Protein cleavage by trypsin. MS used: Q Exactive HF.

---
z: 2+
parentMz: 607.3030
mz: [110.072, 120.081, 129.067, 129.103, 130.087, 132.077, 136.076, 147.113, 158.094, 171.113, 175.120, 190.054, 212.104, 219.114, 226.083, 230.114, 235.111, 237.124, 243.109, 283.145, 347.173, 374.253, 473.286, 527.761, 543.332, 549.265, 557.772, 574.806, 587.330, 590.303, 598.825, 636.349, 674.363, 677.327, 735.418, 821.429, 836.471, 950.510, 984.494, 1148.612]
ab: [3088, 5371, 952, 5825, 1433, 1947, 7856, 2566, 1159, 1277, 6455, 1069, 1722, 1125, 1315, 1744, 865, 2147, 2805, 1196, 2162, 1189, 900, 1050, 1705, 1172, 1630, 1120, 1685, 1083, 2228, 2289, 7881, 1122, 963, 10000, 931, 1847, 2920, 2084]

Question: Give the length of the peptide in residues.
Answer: A total of 11 residues.

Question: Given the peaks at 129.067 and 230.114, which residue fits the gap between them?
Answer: The spacing comes out at 101.047. That corresponds to threonine (T), residue mass 101.048.

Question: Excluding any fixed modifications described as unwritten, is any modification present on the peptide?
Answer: No modifications to list.

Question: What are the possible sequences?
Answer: AGTYFSNQAVR
Estimated probability: 0.99

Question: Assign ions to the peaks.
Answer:
- 821.429: y7
- 674.363: y6
- 136.076: immonium Y
- 175.120: y1
- 120.081: immonium F
- 984.494: y8
- 243.109: int NQ
- 230.114: b3
- 212.104: b3-H2O
- 587.330: y5
- 171.113: int AV
- 158.094: y1-NH3
- 129.067: b2
- 473.286: y4
- 235.111: int FS